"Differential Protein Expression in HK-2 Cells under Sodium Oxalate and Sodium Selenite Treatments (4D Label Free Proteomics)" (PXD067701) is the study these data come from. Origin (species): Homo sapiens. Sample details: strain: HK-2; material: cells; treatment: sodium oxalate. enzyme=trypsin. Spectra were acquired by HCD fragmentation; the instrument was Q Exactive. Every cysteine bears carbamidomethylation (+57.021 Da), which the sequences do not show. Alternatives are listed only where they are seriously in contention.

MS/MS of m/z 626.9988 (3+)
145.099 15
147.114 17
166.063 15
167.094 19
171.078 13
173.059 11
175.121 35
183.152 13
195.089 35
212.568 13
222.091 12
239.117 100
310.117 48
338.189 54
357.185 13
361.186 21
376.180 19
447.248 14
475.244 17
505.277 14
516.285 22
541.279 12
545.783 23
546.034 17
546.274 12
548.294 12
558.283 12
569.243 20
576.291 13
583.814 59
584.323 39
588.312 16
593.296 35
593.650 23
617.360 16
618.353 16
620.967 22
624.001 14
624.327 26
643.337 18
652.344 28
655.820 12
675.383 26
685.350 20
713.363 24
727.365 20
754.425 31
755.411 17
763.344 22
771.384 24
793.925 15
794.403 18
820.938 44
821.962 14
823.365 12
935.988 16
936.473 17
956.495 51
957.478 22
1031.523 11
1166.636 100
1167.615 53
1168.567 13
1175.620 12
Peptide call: NRAIEEAFARAQVEM[Oxidation]K (prob. 90%)
Modifications: oxidation on M15
Molecular formula: C79H131N25O26S
Error: +17.4 ppm
From protein: Kinesin-like protein KIFC3 (KIFC3, Q9BVG8)
Organism: Homo sapiens
Neutral mass: 1877.975 Da
Matched peaks:
147.114: y1
357.185: b6++
361.186: y6++
548.294: y9++
583.814: y10++
584.323: b5
713.363: b6
1166.636: y10